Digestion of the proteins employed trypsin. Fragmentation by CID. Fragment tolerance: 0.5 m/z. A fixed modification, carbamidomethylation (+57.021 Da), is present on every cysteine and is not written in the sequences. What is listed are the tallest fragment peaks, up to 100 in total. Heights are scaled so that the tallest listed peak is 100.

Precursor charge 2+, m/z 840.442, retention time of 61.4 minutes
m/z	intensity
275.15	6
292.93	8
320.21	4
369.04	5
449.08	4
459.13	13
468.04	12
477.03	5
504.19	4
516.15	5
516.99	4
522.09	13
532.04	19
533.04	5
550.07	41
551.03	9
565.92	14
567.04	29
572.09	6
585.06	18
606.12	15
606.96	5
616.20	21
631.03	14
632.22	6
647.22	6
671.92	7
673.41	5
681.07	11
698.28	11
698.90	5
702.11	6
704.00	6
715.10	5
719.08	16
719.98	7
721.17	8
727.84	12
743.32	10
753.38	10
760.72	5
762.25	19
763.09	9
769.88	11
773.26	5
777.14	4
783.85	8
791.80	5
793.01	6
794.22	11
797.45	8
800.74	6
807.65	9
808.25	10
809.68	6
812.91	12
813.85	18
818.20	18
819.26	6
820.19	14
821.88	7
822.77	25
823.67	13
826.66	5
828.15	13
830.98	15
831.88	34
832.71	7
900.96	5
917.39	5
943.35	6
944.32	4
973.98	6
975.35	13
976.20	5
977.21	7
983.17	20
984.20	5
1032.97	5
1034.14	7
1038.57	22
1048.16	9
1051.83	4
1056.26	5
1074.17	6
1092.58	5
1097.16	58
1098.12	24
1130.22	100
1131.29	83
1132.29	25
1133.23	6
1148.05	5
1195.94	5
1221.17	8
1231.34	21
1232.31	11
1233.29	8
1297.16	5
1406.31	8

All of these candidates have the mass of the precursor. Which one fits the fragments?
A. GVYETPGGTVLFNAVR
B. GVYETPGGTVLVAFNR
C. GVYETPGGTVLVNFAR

A, GVYETPGGTVLFNAVR. Matches among the b and y ions: 20 for A, 17 for B and 17 for C.

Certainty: high
Fragment matches: 449.08: b4; 459.13: y4; 522.09: a5; 532.04: b5-H2O; 533.04: b5-H2O isotope; 550.07: b5; 551.03: b5 isotope; 606.12: y5; 606.96: y5 isotope; 616.20: y12^2; 647.22: b6; 702.11: y6-NH3; 704.00: b7; 719.08: y6; 719.98: y6 isotope; 762.25: y14^2; 818.20: y7; 819.26: y7 isotope; 830.98: p-H2O^2; 1056.26: b11-H2O; 1074.17: b11; 1130.22: y11; 1131.29: y11 isotope; 1221.17: b12; 1231.34: y12; 1232.31: y12 isotope; 1406.31: b14